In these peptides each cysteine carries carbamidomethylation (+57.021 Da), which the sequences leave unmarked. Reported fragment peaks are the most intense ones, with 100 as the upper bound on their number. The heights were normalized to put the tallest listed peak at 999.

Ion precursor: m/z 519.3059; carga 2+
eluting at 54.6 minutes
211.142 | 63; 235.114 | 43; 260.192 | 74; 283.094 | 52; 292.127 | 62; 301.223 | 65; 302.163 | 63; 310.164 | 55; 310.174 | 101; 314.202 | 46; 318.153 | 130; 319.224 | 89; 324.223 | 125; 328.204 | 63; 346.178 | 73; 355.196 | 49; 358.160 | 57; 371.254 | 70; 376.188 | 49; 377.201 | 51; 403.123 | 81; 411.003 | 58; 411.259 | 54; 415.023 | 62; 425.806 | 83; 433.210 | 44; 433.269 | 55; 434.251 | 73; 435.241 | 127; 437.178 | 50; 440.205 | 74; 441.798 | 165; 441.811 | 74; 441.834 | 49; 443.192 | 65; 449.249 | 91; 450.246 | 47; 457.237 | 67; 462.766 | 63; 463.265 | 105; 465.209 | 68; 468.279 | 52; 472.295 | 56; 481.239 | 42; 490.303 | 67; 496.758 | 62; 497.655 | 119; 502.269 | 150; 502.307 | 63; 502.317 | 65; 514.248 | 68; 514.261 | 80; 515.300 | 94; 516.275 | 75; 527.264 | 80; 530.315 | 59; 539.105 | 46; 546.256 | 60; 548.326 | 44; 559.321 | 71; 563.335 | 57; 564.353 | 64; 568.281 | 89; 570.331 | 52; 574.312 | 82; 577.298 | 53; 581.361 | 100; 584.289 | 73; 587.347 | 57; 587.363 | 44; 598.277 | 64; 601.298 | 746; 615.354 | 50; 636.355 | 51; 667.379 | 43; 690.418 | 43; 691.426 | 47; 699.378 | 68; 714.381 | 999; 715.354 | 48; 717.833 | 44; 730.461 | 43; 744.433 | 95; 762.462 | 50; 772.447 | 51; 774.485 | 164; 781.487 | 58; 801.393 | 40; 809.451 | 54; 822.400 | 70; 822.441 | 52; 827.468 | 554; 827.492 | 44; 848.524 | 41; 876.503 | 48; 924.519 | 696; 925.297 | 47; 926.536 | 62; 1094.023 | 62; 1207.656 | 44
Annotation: 211.142 is b2, 292.127 is int(SGF), 310.174 is y2, 314.202 is int(LIS), 324.223 is b3, 411.259 is int(PLIS), 457.237 is y3, 462.766 is y8++, 468.279 is int(PLISG), 514.261 is y4, 581.361 is b6, 601.298 is y5, 714.381 is y6, 809.451 is y7-H2O, 827.468 is y7, 924.519 is y8
Ranked matches:
#1 LPLISGFYK (99%)
PTMs: none
Theoretical neutral mass: 1036.5957 Da
Cleavages seen: 7 of 8
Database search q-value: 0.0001
Source protein: DNA-dependent protein kinase catalytic subunit (PRKDC, P78527)
Organism: Homo sapiens
Observed mass: 1036.597 Da
Stretches of unproven order: Y8-K9

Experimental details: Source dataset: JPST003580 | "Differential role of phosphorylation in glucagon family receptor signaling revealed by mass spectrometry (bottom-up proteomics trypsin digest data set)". The specimen is from Homo sapiens. Experimental condition: strain: FreeStyle 293-F; material: cells; treatment: glucagon (1-29); dose: 1 µM; time: 10 min. The peptides result from digestion with trypsin.